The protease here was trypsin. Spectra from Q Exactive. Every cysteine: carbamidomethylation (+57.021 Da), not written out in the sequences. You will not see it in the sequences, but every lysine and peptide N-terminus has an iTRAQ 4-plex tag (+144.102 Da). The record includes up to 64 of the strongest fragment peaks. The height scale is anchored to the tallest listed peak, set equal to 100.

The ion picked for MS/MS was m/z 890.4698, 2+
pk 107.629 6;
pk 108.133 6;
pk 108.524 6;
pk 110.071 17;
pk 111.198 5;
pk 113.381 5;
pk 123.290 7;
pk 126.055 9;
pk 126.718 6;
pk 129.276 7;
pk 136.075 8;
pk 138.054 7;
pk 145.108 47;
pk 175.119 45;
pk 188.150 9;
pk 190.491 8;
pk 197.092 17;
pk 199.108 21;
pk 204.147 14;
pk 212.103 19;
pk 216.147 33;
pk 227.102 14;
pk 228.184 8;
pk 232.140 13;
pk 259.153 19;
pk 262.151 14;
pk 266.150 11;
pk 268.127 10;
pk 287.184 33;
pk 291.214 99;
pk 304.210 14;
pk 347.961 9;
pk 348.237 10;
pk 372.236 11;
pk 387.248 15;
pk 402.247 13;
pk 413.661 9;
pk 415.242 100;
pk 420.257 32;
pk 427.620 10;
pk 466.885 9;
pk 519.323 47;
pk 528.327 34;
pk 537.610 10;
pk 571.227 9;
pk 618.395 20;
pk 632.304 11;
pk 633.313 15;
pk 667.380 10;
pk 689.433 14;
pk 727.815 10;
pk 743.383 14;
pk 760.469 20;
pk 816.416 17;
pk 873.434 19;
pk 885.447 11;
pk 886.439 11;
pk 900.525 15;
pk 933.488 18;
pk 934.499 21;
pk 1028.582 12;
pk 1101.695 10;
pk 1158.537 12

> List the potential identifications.
1. AAQLCGAGM[Oxidation]AAVVEK, high

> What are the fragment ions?
291.214 y1
420.257 y2
519.323 y3
618.395 y4
689.433 y5
760.469 y6
216.147 b1
287.184 b2
415.242 b3
528.327 b4
816.416 b7
873.434 b8
402.247 y2-H2O
900.525 y8-CH4SO
1028.582 y10-CH4SO
188.150 a1
387.248 a3
145.108 whole tag